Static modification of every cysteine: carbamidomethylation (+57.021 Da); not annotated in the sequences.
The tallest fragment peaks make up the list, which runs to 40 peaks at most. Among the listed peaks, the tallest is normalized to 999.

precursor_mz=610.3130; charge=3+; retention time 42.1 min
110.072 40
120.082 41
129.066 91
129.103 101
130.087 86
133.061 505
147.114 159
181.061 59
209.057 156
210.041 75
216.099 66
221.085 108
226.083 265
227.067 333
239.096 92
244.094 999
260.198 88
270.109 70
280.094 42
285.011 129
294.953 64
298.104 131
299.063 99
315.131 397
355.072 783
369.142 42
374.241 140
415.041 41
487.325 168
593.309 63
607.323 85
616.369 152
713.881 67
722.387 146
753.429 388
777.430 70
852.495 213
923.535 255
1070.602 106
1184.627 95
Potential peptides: {"DQAATGTNFAVHEINIK": "98%"}
Modifications: none
Calculated monoisotopic mass: 1827.9115 Da
Error: +3.1 ppm
Bonds covered: 12 of 16
Protein match: Protein FAM81B (FAM81B, Q96LP2)
Residues: 189-205
Taxon: Homo sapiens
Stretches of unproven order: D1-Q2, T5-N8
Assignments:
110.072 40 <immonium H>
120.082 41 <immonium F>
129.066 91 <?>
129.103 101 <y1-H2O>
130.087 86 <y1-NH3>
133.061 505 <?>
147.114 159 <y1>
181.061 59 <?>
209.057 156 <?>
210.041 75 <?>
216.099 66 <a2>
221.085 108 <?>
226.083 265 <b2-H2O>
227.067 333 <b2-NH3>
239.096 92 <?>
244.094 999 <b2>
260.198 88 <y2>
270.109 70 <?>
280.094 42 <?>
285.011 129 <?>
294.953 64 <?>
298.104 131 <b3-NH3>
299.063 99 <?>
315.131 397 <b3>
355.072 783 <?>
369.142 42 <b4-NH3>
374.241 140 <y3>
415.041 41 <?>
487.325 168 <y4>
593.309 63 <?>
607.323 85 <?>
616.369 152 <y5>
713.881 67 <?>
722.387 146 <y13++>
753.429 388 <y6>
777.430 70 <?>
852.495 213 <y7>
923.535 255 <y8>
1070.602 106 <y9>
1184.627 95 <?>

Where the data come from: Sampled organism(s): Homo sapiens. Digestion was done with trypsin. Method used for fragmentation: HCD.